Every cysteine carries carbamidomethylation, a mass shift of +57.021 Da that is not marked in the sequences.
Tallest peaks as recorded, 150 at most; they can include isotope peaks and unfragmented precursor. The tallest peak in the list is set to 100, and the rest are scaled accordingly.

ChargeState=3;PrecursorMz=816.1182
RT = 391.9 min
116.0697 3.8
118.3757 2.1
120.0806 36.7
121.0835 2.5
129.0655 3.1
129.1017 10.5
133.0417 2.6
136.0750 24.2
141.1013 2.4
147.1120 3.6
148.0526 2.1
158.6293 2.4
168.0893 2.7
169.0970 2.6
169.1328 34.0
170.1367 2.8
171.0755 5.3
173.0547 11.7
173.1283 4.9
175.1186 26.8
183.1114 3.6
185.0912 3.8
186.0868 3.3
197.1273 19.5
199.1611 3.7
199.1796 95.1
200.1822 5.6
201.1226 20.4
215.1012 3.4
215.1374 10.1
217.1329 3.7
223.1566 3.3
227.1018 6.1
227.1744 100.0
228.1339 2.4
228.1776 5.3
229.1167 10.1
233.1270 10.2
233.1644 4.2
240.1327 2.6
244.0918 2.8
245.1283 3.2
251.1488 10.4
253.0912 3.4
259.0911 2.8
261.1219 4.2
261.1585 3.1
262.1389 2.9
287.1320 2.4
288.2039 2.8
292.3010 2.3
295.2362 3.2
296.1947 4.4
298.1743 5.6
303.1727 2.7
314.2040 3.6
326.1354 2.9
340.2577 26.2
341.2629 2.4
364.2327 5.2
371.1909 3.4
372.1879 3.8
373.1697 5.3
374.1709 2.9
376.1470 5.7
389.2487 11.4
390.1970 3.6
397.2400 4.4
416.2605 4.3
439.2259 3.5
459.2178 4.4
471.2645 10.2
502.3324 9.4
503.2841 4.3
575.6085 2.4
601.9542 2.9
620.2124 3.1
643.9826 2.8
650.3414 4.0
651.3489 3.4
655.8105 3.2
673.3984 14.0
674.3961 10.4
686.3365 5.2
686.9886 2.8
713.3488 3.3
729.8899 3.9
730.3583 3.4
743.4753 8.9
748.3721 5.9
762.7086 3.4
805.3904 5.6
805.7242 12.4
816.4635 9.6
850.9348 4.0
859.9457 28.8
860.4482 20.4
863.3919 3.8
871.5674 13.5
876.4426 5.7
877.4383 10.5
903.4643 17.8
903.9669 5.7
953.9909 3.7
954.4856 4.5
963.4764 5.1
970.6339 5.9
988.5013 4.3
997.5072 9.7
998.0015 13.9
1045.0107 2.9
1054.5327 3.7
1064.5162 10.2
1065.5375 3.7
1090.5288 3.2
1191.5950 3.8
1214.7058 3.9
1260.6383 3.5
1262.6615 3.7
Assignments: 136.0750 -> immonium Y, 173.1283 -> int IS-CO, 175.1186 -> y1, 183.1114 -> int IS-H2O, 185.0912 -> int SP, 197.1273 -> int LT-H2O, 199.1796 -> a2, 200.1822 -> a2 13C, 201.1226 -> int IS, 215.1374 -> int LT, 227.1744 -> b2, 228.1776 -> b2 13C, 229.1167 -> int EV, 233.1270 -> int PY-CO, 261.1219 -> int PY, 288.2039 -> y2, 296.1947 -> int IIS-H2O, 314.2040 -> int IIS, 340.2577 -> b3, 341.2629 -> b3 13C, 373.1697 -> int STSP, 374.1709 -> int STSP 13C, 376.1470 -> int PYD, 389.2487 -> y3, 502.3324 -> y4, 729.8899 -> y12++, 743.4753 -> y6, 850.9348 -> y14-H2O++, 859.9457 -> y14++, 860.4482 -> y14++ 13C, 871.5674 -> y7, 903.4643 -> y15++, 903.9669 -> y15++ 13C, 953.9909 -> y16++, 954.4856 -> y16++ 13C, 970.6339 -> y8, 988.5013 -> y17-H2O++, 997.5072 -> y17++, 998.0015 -> y17++ 13C, 1214.7058 -> y10
Peptide matches:
1) LLIISTSPYDEDEVKQILTIR [0.99]
Modifications: none; Monoisotopic mass: 2445.3367 Da; Precursor error: -1.6 ppm; Explained intensity: 58%; Bonds covered: 15 of 20; Protein: RuvB-like helicase (TRIADDRAFT_36940, B3RKS2); Protein positions: 355-375; Stretches of unproven order: P8-Y9, D10-E11, D12-E13, Q16-I17

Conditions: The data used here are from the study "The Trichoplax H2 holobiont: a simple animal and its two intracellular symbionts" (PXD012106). Source species: Trichoplax sp. H2. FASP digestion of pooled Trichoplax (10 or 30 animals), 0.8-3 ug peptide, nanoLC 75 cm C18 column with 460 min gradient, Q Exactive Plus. Sample details: material: whole animals. The digestion used trypsin. Fragmentation was carried out by HCD.